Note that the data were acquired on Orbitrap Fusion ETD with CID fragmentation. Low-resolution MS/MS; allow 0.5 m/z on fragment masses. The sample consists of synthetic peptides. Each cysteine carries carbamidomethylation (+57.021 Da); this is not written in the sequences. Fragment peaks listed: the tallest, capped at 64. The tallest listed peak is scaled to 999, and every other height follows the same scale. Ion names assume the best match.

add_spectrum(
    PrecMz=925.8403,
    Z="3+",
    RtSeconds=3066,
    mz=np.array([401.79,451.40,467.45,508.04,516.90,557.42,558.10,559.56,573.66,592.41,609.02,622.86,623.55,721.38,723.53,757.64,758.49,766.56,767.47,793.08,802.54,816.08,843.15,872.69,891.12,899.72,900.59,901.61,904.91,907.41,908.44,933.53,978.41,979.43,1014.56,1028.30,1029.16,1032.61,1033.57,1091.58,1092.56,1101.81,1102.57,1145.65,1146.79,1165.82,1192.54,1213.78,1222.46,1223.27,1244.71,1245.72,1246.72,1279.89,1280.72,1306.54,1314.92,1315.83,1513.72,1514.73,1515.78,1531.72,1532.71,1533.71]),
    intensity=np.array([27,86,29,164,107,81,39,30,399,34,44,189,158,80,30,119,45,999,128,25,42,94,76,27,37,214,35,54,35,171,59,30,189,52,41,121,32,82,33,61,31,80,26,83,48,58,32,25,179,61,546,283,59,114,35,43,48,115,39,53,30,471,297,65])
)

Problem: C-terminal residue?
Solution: Lysine (K).

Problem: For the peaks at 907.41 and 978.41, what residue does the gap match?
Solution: It works out to 71.00, which fits alanine (A) (residue mass 71.04).

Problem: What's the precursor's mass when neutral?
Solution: It is 2774.499 Da, since (m/z − 1.00728) × 3 gives that value.

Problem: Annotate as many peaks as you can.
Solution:
| m/z | ion |
|---|---|
| 721.38 | y6 |
| 907.41 | y7 |
| 978.41 | y8 |
| 1091.58 | y9 |
| 1192.54 | y10 |
| 1306.54 | y11 |
| 1531.72 | y13 |
| 766.56 | y13^2 |
| 816.08 | y14^2 |
| 933.53 | b9 |
| 1032.61 | b10 |
| 516.90 | b10^2 |
| 1145.65 | b11 |
| 573.66 | b11^2 |
| 1244.71 | b12 |
| 622.86 | b12^2 |
| 843.15 | b16^2 |
| 899.72 | b17^2 |
| 1028.30 | b19^2 |
| 1101.81 | b20^2 |
| 1165.82 | b21^2 |
| 1222.46 | b22^2 |
| 1279.89 | b23^2 |
| 1513.72 | y13-H2O |
| 1514.73 | y13-NH3 |
| 1014.56 | b10-H2O |
| 908.44 | y7 isotope |
| 979.43 | y8 isotope |
| 1033.57 | b10 isotope |
| 1146.79 | b11 isotope |
| 1515.78 | y13-NH3 isotope |
| 1532.71 | y13 isotope |

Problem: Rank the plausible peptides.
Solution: MPGARPLPLVLVPQNTLAWM(+15.99)QLDAK
Conf.: high